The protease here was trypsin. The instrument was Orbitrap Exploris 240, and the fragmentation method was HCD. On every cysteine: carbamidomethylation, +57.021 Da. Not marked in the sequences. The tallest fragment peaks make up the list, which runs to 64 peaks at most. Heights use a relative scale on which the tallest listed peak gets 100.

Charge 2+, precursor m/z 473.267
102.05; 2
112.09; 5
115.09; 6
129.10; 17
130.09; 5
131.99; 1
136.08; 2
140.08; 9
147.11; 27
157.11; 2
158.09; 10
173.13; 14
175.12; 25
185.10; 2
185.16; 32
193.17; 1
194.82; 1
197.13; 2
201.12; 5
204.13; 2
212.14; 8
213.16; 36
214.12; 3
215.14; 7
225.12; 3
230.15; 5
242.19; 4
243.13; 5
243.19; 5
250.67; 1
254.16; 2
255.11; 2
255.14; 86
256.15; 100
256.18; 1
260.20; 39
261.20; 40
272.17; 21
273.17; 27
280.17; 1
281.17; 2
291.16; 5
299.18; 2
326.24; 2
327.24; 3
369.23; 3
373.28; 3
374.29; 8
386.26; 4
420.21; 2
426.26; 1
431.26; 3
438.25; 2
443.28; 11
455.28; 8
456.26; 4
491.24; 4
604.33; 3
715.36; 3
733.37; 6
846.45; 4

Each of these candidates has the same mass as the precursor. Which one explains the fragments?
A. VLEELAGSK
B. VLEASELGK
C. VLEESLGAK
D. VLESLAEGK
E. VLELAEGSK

Which one? E, VLELAEGSK. In terms of matched b and y ions, the counts are 6 for A, 6 for B, 5 for C, 6 for D and 9 for E.

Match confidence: firm, 99%
Labelled peaks:
147.11 → y1
291.16 → y3
420.21 → y4
491.24 → y5
604.33 → y6
733.37 → y7
846.45 → y8
213.16 → b2
455.28 → b4
129.10 → y1-H2O
130.09 → y1-NH3
715.36 → y7-H2O
185.16 → a2
102.05 → imm. E